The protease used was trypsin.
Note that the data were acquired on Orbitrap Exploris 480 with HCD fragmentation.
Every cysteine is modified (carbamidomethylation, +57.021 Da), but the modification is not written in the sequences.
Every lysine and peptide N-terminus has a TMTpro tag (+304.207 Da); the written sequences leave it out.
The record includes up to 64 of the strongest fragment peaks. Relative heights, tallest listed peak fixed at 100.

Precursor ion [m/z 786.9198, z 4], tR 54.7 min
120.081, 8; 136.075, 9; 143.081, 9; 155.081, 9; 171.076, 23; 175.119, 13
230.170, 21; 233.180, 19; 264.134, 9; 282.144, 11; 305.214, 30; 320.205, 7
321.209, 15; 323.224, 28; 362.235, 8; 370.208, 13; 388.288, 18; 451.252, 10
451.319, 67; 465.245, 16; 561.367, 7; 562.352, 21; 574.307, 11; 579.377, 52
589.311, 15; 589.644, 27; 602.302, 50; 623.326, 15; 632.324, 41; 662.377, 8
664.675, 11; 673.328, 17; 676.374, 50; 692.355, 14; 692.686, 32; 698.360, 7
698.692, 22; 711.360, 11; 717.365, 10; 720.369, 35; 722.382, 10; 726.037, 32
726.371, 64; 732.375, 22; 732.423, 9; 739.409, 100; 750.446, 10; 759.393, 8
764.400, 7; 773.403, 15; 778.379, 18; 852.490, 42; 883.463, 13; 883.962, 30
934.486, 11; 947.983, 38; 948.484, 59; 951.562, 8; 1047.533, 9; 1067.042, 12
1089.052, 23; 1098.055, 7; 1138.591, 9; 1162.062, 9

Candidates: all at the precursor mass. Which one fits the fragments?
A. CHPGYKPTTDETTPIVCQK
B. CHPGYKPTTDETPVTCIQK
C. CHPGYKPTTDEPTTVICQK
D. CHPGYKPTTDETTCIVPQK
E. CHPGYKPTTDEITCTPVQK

Candidate C. The b and y ions that match come to 13 for A, 12 for B, 16 for C, 10 for D and 10 for E.

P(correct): 99%
Annotated peaks: 451.319 (y1) | 579.377 (y2) | 739.409 (y3) | 370.208 (y3++) | 852.490 (y4) | 951.562 (y5) | 465.245 (b1) | 602.302 (b2) | 676.374 (b6++) | 451.252 (b6+++) | 883.463 (b10++) | 589.311 (b10+++) | 947.983 (b11++) | 632.324 (b11+++) | 664.675 (b12+++) | 698.360 (b13+++) | 561.367 (y2-H2O) | 562.352 (y2-NH3) | 722.382 (y3-NH3) | 1089.052 (b14-NH3++) | 574.307 (a2) | 155.081 (internal PG) | 750.446 (internal PGYK) | 136.075 (immonium Y) | 305.214 (tag ion) | 589.644 (b10+++ iso1) | 948.484 (b11++ iso1)